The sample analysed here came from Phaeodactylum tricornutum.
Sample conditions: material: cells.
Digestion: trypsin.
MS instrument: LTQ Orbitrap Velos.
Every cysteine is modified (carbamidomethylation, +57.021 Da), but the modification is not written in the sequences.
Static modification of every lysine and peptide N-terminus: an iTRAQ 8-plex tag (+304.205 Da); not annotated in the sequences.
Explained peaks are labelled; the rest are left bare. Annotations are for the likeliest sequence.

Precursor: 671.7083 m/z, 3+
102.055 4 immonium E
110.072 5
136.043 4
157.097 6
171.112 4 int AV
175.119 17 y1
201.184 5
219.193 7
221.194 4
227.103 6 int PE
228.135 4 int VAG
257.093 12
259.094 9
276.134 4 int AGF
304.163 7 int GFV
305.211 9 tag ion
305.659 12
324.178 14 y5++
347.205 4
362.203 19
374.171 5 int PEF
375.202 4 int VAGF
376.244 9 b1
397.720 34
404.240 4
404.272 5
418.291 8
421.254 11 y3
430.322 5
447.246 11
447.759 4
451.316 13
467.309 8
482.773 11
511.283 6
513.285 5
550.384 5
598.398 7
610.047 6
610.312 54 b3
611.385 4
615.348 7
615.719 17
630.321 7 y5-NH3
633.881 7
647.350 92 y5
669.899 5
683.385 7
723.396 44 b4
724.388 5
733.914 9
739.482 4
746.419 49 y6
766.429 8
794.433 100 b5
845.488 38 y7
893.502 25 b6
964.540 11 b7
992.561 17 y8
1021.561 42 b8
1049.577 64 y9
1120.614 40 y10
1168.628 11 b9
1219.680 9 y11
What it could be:
* AAM(diox)LAVAGFVVPEFVR: strong, 90%
Molecular formula: C86[13C]7H149N22[15N]O24S
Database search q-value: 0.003
Organism: Phaeodactylum tricornutum
Measured neutral mass: 2012.103 Da